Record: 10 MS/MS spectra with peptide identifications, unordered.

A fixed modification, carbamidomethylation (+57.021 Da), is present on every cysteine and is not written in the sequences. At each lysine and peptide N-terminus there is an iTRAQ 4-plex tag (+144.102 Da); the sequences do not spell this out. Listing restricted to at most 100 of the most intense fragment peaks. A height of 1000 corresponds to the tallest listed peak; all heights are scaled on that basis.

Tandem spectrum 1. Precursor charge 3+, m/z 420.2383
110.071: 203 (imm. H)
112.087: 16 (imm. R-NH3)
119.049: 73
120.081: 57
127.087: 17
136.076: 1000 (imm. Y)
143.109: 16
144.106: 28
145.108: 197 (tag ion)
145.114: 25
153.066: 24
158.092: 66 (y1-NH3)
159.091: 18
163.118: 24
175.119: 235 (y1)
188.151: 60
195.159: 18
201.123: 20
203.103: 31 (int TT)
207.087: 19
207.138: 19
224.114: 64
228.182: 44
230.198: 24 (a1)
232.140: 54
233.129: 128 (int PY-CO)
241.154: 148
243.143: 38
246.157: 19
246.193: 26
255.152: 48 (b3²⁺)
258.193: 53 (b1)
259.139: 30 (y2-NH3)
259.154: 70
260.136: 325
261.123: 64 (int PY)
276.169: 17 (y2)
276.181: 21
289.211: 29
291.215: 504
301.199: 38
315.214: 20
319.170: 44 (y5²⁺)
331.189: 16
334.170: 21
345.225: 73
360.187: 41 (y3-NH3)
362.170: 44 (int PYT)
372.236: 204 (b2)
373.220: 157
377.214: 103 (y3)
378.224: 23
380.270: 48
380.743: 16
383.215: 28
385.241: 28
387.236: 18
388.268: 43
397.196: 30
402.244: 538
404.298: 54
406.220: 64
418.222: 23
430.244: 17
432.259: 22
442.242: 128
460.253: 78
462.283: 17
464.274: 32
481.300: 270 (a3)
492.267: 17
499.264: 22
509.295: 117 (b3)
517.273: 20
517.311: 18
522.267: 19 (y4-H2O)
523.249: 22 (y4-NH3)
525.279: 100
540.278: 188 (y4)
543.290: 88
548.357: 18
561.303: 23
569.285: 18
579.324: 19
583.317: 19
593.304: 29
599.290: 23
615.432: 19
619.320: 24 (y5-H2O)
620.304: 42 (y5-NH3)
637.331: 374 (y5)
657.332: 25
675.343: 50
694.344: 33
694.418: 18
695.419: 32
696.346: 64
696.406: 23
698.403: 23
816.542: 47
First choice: INHLPYTTR 99%

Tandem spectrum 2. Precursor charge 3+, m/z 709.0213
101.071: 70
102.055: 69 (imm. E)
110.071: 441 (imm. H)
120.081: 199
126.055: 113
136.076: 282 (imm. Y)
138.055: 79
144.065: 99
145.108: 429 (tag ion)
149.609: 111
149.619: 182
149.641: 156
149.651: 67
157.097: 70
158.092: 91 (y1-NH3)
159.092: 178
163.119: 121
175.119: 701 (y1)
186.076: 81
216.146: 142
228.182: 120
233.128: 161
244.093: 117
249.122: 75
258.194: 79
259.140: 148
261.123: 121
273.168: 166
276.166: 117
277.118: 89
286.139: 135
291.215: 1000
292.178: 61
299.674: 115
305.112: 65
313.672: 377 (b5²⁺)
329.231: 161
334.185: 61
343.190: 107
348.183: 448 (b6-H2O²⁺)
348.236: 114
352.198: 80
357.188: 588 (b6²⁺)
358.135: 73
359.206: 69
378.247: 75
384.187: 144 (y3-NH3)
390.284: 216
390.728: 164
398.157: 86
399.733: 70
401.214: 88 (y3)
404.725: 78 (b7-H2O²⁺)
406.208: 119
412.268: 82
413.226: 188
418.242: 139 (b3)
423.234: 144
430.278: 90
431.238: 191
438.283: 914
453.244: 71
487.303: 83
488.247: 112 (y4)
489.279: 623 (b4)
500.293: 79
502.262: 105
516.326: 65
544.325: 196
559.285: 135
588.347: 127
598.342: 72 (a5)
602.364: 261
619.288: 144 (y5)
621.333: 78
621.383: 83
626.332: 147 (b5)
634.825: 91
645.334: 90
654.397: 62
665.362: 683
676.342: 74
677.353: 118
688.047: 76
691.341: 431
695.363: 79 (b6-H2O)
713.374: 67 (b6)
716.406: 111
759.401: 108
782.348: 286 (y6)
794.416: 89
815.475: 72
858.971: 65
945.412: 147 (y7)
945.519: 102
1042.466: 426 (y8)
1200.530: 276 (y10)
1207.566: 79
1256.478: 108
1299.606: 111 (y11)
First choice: TTAAHSLVGTPYYMSPER 99%

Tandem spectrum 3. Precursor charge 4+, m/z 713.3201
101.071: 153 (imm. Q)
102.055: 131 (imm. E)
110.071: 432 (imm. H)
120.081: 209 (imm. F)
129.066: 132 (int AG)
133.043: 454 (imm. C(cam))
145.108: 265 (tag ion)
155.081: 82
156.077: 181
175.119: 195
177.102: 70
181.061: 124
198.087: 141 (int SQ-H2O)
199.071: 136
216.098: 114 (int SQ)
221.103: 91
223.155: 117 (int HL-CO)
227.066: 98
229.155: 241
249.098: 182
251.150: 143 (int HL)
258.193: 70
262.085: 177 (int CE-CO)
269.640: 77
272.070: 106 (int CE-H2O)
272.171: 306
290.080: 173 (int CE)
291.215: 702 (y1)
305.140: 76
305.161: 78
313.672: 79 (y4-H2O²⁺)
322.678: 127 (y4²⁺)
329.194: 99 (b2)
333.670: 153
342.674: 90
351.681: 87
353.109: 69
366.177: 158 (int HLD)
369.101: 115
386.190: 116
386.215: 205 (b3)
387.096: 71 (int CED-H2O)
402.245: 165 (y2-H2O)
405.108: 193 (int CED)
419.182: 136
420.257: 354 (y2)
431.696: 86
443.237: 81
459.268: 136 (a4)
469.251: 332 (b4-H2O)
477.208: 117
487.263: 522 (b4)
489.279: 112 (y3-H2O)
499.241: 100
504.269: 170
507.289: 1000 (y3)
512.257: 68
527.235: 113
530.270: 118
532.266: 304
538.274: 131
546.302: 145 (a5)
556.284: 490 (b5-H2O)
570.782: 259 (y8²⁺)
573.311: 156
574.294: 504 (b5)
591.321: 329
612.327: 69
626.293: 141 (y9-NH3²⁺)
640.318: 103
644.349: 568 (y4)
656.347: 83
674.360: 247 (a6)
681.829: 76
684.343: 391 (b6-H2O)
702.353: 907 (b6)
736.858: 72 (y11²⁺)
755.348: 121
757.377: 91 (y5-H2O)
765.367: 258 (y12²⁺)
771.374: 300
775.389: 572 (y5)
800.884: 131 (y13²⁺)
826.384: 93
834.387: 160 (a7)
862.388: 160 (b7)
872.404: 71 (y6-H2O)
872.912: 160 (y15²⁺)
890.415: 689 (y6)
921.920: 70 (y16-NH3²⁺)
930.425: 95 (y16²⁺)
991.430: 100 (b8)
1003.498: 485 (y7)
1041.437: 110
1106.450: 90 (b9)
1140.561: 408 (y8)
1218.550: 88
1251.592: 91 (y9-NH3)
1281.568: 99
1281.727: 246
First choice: PSGTSQCEDGSAGGFQHLDMHSEK 99%

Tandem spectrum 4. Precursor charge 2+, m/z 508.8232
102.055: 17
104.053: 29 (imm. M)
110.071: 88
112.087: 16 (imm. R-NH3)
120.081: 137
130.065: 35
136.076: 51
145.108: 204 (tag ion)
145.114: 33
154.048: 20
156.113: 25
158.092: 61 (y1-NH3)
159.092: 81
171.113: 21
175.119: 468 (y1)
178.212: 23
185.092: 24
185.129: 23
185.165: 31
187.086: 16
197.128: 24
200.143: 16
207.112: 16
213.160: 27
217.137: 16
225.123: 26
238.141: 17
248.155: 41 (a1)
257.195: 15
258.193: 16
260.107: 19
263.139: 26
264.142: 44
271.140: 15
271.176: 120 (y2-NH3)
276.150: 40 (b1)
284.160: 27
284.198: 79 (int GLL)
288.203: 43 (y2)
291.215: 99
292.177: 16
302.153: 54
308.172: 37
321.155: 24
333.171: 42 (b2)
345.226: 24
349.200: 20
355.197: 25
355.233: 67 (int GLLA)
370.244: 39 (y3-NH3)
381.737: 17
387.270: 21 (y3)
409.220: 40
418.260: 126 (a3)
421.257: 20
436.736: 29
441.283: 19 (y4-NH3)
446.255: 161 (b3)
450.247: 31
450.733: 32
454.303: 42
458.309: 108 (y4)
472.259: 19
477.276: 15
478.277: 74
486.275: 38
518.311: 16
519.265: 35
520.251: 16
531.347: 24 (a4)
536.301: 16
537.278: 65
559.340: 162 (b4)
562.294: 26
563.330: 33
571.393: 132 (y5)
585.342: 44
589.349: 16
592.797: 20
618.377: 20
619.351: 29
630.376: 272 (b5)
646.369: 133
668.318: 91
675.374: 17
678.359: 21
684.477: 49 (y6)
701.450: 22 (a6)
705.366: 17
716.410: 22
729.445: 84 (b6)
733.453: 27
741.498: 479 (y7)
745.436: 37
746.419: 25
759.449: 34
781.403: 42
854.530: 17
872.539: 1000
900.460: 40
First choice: MGLLAVLR 99%

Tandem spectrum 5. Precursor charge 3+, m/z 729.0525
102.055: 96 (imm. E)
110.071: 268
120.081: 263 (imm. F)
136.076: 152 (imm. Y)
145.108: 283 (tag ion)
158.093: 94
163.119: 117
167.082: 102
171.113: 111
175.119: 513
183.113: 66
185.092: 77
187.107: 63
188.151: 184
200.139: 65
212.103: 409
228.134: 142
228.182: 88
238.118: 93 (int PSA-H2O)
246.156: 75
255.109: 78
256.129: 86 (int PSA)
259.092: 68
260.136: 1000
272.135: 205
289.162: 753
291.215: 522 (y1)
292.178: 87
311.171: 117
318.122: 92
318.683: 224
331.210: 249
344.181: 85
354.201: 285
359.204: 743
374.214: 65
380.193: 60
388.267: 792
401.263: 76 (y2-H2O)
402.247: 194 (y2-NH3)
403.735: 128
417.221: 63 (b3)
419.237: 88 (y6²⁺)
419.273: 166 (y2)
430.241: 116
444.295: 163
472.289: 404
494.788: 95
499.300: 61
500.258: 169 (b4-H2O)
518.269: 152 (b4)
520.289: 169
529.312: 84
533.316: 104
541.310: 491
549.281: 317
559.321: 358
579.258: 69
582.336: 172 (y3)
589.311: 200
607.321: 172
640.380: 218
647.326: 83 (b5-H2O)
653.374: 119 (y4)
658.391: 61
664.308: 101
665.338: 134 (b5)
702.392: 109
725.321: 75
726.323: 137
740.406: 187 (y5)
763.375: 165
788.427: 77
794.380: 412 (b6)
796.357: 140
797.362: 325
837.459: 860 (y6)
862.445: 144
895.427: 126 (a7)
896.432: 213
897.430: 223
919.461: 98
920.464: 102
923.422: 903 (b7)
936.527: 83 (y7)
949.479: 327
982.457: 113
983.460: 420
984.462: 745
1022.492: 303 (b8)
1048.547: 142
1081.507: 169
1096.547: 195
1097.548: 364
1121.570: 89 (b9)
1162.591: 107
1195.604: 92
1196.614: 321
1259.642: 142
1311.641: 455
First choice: NASTFEEVVQVPSAYQK 99%

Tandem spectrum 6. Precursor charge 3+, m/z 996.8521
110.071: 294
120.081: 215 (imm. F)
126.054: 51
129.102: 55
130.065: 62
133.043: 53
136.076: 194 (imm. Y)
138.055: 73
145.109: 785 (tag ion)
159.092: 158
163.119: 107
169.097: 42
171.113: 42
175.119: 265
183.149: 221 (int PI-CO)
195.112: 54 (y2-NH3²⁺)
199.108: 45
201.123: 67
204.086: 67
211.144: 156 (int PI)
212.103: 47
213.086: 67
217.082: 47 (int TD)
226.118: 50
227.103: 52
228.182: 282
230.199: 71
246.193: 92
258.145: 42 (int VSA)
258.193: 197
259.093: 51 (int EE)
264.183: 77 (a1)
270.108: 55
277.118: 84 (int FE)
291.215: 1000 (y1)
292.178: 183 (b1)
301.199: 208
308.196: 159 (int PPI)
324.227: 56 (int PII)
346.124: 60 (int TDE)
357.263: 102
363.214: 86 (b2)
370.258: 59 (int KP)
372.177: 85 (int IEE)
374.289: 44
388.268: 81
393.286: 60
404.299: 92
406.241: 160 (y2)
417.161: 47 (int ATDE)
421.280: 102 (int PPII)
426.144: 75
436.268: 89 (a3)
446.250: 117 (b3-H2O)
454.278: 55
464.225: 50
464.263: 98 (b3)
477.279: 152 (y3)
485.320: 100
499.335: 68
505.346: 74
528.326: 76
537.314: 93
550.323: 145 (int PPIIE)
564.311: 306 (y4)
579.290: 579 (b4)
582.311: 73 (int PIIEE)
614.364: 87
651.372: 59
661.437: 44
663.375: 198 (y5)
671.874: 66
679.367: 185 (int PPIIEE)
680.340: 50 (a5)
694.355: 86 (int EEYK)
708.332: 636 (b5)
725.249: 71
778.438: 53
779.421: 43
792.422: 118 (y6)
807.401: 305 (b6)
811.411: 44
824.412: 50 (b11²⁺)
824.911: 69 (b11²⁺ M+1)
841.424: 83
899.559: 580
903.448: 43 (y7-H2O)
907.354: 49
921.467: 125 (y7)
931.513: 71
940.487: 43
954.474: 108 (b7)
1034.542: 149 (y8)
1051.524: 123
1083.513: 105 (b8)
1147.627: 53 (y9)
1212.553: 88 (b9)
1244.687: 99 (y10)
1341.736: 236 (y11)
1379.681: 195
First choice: FATDEVFEEYKPPIIEEVSADK 99%

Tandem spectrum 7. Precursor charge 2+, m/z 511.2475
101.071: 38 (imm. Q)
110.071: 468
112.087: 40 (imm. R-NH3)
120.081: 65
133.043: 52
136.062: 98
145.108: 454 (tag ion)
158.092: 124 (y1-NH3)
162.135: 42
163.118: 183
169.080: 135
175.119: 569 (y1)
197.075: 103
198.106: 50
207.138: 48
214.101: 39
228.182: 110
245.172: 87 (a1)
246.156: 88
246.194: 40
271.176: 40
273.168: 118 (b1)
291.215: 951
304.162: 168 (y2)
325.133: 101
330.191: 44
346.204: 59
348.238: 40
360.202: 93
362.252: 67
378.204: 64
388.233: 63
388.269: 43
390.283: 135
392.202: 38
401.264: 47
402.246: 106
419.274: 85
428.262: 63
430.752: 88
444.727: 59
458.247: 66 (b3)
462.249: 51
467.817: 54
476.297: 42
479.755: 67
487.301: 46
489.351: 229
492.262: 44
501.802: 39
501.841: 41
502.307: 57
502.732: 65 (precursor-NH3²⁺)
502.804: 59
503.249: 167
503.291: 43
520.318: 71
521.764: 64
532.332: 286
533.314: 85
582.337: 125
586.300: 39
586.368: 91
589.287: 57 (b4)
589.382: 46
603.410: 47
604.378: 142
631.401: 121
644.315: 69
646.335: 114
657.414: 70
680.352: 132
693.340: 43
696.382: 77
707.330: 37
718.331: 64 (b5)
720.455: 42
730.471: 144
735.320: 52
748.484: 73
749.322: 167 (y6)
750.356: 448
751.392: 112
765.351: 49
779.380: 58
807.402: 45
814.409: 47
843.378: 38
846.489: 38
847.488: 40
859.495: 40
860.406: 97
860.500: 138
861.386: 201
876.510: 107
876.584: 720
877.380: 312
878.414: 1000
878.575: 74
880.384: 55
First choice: QANMEER 90%

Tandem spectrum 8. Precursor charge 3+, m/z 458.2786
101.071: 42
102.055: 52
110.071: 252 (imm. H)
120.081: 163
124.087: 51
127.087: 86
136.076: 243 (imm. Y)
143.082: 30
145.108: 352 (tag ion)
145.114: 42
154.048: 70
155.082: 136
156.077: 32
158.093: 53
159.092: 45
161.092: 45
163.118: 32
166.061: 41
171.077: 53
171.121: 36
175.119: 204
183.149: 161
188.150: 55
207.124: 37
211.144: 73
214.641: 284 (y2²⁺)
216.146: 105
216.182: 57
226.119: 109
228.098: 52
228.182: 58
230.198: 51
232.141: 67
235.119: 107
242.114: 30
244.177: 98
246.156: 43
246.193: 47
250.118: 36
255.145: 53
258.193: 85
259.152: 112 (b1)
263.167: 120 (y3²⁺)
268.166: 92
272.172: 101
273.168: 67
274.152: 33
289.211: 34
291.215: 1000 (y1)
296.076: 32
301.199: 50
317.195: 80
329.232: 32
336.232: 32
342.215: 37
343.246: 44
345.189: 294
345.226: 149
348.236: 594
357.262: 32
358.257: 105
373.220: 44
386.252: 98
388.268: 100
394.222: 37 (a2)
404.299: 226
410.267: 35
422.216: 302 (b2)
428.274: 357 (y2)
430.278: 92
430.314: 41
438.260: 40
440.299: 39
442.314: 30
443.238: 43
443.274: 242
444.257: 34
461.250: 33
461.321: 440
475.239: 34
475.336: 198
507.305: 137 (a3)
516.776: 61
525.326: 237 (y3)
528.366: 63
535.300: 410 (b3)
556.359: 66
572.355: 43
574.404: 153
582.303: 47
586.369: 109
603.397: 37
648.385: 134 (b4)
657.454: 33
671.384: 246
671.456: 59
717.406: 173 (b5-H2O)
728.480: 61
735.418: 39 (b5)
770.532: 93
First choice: NYLLSLPHK 99%

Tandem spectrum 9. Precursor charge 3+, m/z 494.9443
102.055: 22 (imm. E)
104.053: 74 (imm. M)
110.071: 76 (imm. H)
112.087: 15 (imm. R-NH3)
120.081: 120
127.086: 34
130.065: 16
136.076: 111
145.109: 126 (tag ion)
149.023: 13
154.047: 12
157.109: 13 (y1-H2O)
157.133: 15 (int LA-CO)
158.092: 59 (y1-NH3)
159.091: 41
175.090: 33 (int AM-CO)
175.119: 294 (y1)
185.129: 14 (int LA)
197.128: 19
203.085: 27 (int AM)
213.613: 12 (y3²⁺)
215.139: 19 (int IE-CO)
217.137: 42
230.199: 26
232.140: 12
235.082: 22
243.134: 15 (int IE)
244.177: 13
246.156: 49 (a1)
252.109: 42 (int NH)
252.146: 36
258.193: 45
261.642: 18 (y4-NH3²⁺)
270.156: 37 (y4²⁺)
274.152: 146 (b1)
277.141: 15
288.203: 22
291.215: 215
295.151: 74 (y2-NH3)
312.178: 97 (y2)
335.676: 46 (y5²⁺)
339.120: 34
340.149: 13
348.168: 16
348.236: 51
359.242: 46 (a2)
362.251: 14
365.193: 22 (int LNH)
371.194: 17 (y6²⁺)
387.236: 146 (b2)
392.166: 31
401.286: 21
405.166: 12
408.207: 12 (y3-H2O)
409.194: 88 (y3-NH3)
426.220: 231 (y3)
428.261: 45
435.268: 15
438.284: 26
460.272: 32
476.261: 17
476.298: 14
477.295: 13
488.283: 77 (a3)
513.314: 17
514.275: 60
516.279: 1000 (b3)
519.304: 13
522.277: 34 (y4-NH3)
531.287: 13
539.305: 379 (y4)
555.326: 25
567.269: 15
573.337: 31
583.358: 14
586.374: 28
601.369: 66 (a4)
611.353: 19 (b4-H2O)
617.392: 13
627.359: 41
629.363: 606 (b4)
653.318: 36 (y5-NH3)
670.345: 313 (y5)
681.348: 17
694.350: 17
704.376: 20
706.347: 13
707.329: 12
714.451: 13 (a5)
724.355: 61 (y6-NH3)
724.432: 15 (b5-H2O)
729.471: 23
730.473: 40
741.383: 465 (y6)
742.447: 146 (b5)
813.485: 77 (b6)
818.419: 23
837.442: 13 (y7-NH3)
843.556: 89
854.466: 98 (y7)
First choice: EIEILAMLNHR 99%

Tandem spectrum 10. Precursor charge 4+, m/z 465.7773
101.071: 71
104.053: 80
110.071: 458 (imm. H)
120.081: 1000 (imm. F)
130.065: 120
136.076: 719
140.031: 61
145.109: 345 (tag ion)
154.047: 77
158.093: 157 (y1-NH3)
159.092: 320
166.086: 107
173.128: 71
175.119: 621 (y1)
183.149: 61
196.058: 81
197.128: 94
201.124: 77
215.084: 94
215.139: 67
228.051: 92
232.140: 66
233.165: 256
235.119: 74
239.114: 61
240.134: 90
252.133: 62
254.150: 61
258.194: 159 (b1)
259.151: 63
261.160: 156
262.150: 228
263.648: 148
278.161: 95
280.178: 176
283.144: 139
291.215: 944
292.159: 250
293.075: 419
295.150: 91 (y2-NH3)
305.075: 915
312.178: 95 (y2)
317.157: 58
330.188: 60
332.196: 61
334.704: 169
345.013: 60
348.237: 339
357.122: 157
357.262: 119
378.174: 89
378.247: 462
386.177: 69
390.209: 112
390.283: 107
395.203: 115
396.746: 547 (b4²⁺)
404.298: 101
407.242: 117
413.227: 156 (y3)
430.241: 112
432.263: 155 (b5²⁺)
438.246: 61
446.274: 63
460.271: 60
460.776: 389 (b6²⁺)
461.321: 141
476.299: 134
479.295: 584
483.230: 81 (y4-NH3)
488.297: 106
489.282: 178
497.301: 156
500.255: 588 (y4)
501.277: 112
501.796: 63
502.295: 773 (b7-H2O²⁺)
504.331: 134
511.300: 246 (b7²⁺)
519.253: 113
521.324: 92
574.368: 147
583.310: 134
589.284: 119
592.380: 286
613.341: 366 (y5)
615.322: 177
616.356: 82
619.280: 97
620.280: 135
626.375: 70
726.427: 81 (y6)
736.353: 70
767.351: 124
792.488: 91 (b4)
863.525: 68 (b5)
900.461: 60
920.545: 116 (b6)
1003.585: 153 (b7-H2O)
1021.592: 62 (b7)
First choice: IKFDAGTLLLSTHR 99%

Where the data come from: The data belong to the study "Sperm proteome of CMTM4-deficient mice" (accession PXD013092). The sample derives from Mus musculus. Conditions of this sample: material: sperm; itraq mix: Cmtm4 knockout and wild type. Proteins were cut into peptides with trypsin. What were the spectra measured on? Q Exactive.